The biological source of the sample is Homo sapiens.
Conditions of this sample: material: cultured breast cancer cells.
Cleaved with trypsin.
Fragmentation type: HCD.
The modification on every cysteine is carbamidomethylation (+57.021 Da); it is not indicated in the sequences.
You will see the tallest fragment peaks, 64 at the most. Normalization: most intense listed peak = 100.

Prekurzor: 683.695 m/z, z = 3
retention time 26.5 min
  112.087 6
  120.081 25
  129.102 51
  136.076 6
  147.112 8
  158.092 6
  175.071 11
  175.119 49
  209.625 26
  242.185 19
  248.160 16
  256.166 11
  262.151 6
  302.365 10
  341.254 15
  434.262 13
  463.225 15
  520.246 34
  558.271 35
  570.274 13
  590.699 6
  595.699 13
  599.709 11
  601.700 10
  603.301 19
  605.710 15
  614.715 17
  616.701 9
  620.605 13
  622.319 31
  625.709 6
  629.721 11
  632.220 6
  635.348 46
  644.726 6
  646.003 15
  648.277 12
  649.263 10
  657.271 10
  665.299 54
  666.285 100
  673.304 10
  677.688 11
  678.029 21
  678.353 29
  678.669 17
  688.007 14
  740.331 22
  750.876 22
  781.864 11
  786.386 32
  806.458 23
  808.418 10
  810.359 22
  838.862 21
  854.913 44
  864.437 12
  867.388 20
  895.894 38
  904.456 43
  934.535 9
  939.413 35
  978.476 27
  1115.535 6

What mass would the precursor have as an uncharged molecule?
In daltons, 2048.063, from (m/z − 1.00728) × 3.

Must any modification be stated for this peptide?
No.

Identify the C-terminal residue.
K, lysine.

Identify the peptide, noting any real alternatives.
IKVHAAADKHNSVEDSVTK
Conf.: 99%
Runners-up: none in contention

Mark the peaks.
* 129.102 = y1-H2O
* 147.112 = y1
* 242.185 = b2
* 248.160 = y2
* 341.254 = b3
* 434.262 = y4
* 558.271 = y10++
* 603.301 = y17+++
* 622.319 = y11++
* 646.003 = y18+++
* 677.688 = prec-H2O+++
* 678.029 = prec-NH3+++
* 750.876 = y14++
* 786.386 = y15++
* 806.458 = b8
* 808.418 = b15++
* 854.913 = y16++
* 864.437 = y8
* 904.456 = y17++
* 934.535 = b9
* 978.476 = y9
* 1115.535 = y10